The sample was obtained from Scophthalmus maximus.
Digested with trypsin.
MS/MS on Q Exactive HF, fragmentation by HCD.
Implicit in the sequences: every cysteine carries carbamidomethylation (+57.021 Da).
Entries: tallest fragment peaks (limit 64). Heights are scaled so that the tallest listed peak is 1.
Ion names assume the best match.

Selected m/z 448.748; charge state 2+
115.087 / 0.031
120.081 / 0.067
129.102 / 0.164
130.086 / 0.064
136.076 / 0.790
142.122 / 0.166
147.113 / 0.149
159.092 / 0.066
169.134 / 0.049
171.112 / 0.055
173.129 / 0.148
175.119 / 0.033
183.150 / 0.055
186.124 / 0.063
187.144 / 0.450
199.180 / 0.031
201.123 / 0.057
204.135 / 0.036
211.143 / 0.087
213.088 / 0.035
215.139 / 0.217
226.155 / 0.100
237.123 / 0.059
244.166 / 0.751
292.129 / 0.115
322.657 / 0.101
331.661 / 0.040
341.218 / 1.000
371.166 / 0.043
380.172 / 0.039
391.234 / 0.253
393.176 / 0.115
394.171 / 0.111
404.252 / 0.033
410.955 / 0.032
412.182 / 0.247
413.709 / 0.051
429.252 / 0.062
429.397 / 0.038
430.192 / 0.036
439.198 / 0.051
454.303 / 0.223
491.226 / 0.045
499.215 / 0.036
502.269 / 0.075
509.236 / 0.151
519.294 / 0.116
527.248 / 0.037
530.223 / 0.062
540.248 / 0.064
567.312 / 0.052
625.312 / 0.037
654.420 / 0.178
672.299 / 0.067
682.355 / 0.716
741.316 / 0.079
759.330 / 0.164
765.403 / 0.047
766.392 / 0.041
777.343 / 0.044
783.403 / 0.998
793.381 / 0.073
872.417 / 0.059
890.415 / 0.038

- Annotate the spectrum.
  783.403 is y6 | 136.076 is imm. Y | 244.166 is y2 | 682.355 is y5 | 187.144 is a2 | 391.234 is y3 | 215.139 is b2 | 129.102 is y1-H2O | 147.113 is y1 | 519.294 is y4 | 292.129 is int YQ | 393.176 is int TYQ | 226.155 is y2-H2O | 502.269 is y4-NH3 | 120.081 is imm. F | 130.086 is y1-NH3 | 540.248 is int TYQF | 439.198 is int YQF

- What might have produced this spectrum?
  ITYQFPK
Conf.: almost certain, 99%
Not ruled out: none found
Probable second peptide in the scan: EGKDPYSILPPK/3 at m/z 448.58, with 341.218 is y3 | 430.192 is b4 | 454.303 is y4 | 527.248 is b5 | 654.420 is y6 | 777.343 is b7